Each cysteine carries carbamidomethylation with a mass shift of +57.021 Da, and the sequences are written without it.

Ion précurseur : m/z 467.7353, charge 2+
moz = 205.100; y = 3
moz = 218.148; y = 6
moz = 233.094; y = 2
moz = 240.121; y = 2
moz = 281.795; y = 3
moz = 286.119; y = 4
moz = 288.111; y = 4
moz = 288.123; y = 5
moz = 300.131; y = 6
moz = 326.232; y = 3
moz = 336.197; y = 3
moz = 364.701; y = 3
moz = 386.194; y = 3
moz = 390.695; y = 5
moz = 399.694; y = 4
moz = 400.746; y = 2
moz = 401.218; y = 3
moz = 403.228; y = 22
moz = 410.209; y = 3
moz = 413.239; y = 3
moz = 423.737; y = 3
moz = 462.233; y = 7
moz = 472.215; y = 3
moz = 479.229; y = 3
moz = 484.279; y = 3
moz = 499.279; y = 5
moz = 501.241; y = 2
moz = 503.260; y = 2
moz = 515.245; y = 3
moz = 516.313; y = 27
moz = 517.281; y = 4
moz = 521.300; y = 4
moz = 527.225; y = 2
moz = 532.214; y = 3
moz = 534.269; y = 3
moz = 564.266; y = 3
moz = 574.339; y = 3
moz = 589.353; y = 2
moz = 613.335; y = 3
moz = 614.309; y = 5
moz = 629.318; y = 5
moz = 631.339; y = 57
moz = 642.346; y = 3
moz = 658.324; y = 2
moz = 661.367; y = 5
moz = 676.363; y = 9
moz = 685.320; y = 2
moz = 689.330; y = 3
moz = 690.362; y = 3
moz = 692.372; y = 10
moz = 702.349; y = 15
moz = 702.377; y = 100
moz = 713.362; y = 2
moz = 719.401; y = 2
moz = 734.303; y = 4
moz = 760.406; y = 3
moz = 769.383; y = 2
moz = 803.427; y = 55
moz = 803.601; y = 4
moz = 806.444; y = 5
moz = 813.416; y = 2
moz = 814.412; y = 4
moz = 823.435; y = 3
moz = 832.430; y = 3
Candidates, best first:
1. MTADILDR, firm, 99%
Modified residues: none
Formula: C38H67N11O14S
Calculated mass: 933.4590 Da
Bond coverage: 5 of 7
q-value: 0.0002
Species: Caulobacter vibrioides
Observed mass: 933.456 Da
Residues the ladder does not order: L6-R8
Peak identities:
- y_3, 403.23
- y_4, 516.31
- y_5, 631.34
- y_6, 702.38
- y_7, 803.43
- b_2, 233.09
- y_5-H2O, 613.34
- y_5-NH3, 614.31
- b_3-H2O, 286.12
- a_2, 205.10
- internal ADIL, 413.24

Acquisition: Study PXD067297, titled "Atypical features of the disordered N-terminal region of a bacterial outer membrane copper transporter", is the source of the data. Sampled organism(s): Caulobacter vibrioides NA1000. The sample: strain: NA1000; medium: PYE. Protease for the digest: trypsin. MS instrument: timsTOF Pro.